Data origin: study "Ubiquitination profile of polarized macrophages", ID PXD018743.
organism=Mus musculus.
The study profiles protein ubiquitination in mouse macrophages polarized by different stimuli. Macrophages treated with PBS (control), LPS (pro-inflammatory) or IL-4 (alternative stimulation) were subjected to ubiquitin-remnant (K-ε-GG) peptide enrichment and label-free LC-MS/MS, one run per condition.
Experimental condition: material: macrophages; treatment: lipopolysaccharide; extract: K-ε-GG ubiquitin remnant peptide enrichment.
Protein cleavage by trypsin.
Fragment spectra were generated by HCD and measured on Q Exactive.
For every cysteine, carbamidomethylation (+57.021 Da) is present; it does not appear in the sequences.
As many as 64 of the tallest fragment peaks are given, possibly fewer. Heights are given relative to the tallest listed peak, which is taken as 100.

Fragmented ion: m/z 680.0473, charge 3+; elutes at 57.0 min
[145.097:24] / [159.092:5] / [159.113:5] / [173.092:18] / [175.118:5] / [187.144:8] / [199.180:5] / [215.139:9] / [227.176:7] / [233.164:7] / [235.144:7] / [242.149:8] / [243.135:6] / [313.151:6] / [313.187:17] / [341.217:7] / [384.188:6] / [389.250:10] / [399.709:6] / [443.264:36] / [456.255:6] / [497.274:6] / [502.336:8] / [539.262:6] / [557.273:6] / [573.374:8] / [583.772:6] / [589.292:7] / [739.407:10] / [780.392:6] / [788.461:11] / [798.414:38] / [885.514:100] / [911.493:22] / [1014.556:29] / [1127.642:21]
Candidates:
#1 TAGQQALQILEPSQALK(gg)K (confidence 0.98)
Modified residues: a diglycine remnant of ubiquitin on K17
Elemental formula: C88H152N26O29
Precursor mass error: -0.9 ppm
Cleavages seen: 10 of 17
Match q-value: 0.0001
From protein: DNA polymerase kappa (Polk, Q9QUG2)
Taxon: Mus musculus
Precursor neutral mass: 2037.120 Da
Order taken from the database: T1-A2, G3-A6, L7-Q8, S13-Q14, K17-K18
Annotated peaks:
885.514 y7
798.414 b8
443.264 y7++
1014.556 y8
145.097 a2
911.493 b9
1127.642 y9
173.092 b2
313.187 internal-QAL
788.461 y6
739.407 internal-PSQALK(gg)
389.250 y2
215.139 internal-LE-CO
502.336 y3
573.374 y4
242.149 internal-LQ
227.176 internal-IL
780.392 b8-H2O
243.135 internal-LE
497.274 internal-PSQAL
539.262 b6-H2O
557.273 b6
384.188 internal-PSQA
313.151 internal-PSQ
199.180 internal-IL-CO